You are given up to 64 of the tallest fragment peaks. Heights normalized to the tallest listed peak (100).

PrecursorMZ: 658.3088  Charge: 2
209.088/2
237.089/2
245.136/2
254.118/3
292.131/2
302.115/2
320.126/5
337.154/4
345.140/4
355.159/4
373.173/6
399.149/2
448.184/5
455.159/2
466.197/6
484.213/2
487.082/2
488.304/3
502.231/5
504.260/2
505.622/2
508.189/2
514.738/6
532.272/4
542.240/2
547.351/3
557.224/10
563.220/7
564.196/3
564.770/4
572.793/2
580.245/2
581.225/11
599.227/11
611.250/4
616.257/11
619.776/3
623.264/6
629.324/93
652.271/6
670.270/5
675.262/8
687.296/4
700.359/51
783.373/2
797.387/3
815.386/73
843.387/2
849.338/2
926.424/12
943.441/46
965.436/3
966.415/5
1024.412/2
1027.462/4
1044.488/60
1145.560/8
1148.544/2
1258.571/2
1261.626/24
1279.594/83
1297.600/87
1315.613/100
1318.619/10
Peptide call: (ac)-QTTQDAPEEVR
Match probability: 0.80
Next best: none close
Precursor neutral mass: 1314.603 Da
Marked peaks: 254.118 b2-H2O; 345.140 internal TQD; 355.159 b3-H2O; 373.173 b3; 484.213 b4-NH3; 532.272 y4; 564.770 y10-NH3++; 599.227 b5-NH3; 616.257 b5; 629.324 y5; 670.270 b6-NH3; 687.296 b6; 700.359 y6; 797.387 y7-H2O; 815.386 y7; 926.424 y8-NH3; 943.441 y8; 1024.412 b9-H2O; 1027.462 y9-NH3; 1044.488 y9; 1145.560 y10; 1315.613 prec

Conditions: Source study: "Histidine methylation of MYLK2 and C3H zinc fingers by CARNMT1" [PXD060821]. Organisms in this study: Caenorhabditis elegans and Homo sapiens. Proteolytic enzyme: trypsin. Instrument of acquisition: timsTOF Pro.